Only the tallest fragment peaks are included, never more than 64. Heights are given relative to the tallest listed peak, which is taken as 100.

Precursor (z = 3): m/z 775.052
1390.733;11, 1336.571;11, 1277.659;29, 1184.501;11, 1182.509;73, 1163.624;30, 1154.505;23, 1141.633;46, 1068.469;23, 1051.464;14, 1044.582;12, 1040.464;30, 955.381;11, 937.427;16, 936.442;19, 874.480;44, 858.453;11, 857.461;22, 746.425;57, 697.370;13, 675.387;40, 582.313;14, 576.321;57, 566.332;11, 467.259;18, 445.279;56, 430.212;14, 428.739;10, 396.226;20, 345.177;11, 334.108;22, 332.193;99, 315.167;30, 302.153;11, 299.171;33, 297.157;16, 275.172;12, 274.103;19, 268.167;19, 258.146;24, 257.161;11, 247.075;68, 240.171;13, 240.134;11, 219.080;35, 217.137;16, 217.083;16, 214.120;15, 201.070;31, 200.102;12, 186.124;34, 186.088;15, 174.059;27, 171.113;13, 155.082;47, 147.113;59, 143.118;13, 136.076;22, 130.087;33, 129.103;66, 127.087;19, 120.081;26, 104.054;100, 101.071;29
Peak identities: y1 +K = 147.113 | y2 +Q = 275.172 | y3 +G = 332.193 | y4 +I = 445.279 | y5 +M = 576.321 | y6 +V = 675.387 | y7 +A = 746.425 | y8 +Q = 874.480 | y10 +GI = 1044.582 | y11 +P = 1141.633 | b2 +MD = 247.075 | b3 +S = 334.108 | b9 = 955.381 | b10 +L = 1068.469 | b11 +N = 1182.509 | b13 +PG = 1336.571 | y1-H2O = 129.103 | y1-NH3 = 130.087 | y2-H2O = 257.161 | y2-NH3 = 258.146 | y3-NH3 = 315.167 | y8-NH3 = 857.461 | a2 = 219.080 | internal-PG-CO = 127.087 | internal-GI-CO = 143.118 | internal-PG = 155.082 | internal-GI = 171.113 | internal-GQ = 186.088 | internal-VN-CO = 186.124 | internal-QA = 200.102 | internal-VN = 214.120 | internal-PGI = 268.167 | internal-GIQ = 299.171 | internal-AVM = 302.153 | internal-PGIQ = 396.226 | internal-QAVM = 430.212 | internal-PGIQA = 467.259 | internal-PGIQAV = 566.332 | Imm-Q = 101.071 | Imm-M = 104.054
Potential peptides:
* MDSEGVNSLLNPGIQAVMIGQK plus a sodium ion in place of a proton (+21.982 Da), site not determined | 90%
Protein: Multiple sugar transport system substrate-binding protein (HMPREF9195_01391, A0AA87NRL8); Observed mass: 2322.134 Da

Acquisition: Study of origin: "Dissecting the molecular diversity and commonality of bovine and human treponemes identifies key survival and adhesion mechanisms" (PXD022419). Sample conditions: material: cell pellet. The peptides result from digestion with trypsin. The instrument in this experiment was Q Exactive.